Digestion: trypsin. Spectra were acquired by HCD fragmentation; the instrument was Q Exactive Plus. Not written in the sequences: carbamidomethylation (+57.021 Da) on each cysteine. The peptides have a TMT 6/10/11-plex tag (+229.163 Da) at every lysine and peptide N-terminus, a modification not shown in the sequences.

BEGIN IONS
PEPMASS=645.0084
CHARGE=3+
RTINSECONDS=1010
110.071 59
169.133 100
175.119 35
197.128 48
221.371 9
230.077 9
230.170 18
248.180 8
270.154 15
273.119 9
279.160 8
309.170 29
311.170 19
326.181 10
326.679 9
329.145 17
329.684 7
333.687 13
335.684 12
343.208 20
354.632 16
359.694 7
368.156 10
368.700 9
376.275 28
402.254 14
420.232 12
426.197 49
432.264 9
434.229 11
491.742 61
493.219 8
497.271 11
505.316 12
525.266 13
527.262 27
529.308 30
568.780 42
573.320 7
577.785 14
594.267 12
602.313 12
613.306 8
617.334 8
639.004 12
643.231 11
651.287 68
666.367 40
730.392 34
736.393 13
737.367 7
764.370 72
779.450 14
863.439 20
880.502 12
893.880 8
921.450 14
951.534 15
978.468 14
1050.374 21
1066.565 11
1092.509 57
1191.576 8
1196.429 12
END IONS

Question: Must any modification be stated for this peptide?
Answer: Modifications to report: none.

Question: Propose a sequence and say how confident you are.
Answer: {"TGLNDHDATLHSVPAR": 0.99}

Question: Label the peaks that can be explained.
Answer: 110.071 -> immonium H, 175.119 -> y1, 230.170 -> whole tag, 326.181 -> y3-NH3, 333.687 -> y6++, 343.208 -> y3, 434.229 -> b6++, 491.742 -> b7++, 525.266 -> y10-NH3++, 527.262 -> b8++, 529.308 -> y5, 568.780 -> b9-H2O++, 577.785 -> b9++, 602.313 -> y11++, 639.004 -> p-H2O+++, 666.367 -> y6, 730.392 -> b5, 737.367 -> b12-H2O++, 779.450 -> y7, 880.502 -> y8, 951.534 -> y9, 1066.565 -> y10

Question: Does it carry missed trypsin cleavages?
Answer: None were missed.

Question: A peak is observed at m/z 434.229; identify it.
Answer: The signal at m/z 434.229 corresponds to b6++, namely the first 6 residues (TGLNDH), charge 2+.